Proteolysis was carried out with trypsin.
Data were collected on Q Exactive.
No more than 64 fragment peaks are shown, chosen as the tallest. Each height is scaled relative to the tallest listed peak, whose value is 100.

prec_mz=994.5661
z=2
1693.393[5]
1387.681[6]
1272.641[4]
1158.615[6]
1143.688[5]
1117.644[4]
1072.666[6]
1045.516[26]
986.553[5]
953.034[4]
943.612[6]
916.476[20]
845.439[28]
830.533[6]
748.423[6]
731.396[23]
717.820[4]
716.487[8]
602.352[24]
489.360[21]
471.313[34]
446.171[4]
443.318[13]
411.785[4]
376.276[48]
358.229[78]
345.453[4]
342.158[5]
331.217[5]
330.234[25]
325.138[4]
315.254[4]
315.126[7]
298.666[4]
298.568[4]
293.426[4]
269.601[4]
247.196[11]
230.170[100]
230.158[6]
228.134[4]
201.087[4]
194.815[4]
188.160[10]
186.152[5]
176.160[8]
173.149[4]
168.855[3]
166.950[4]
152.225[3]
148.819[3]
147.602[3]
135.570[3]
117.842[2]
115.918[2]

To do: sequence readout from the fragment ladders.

The neutral mass is 1987.118 Da for the 2+ precursor at m/z 994.5661.

Series: y; read from: C-terminus; start: water plus a proton (19.018):
y1 376.276: +357.258 = K(+229.16)
y2 489.360: +113.084 = L/I
y4 716.487: +227.127 = maybe A + R, or L/I + N, or Q + V; order not shown
y5 830.533: +114.046 = N
y6 943.612: +113.079 = L/I
y7 1072.666: +129.054 = E
y8 1143.688: +71.022 = A
Difference between MH+ and the last y ion: 844.44 = an unresolved gap

Take a proton (1.007) as the start and read the b series from the N-terminus:
b1 358.229: +357.222 = Q with the terminal +229.16
b2 471.313: +113.084 = L/I
b3 602.352: +131.039 = M
b4 731.396: +129.044 = E
b5 845.439: +114.043 = N
b6 916.476: +71.037 = A
b7 1045.516: +129.040 = E
b9 1272.641: +227.125 = maybe A + R, or L/I + N, or Q + V; order not shown

Reading, N- to C-terminus: [+229.1629]-QLMENAELN<227.127>LK[+229.1629] (unresolved stretches are given as masses). L stands for leucine or isoleucine, which have the same mass.

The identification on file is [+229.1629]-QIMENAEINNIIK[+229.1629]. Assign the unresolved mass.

The gap of 227.127 is NI, calculated 227.127.
Total: 1987.118 Da calculated, 1987.118 Da from the precursor.

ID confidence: near certain, 99%
Assigned peaks:
201.087: internal-AE
228.134: internal-IN
230.170: tag ion
330.234: a1
358.229: b1
376.276: y1
443.318: a2
446.171: internal-MENA
471.313: b2
489.360: y2
602.352: b3
716.487: y4
731.396: b4
830.533: y5
845.439: b5
916.476: b6
943.612: y6
1045.516: b7
1072.666: y7
1143.688: y8
1272.641: b9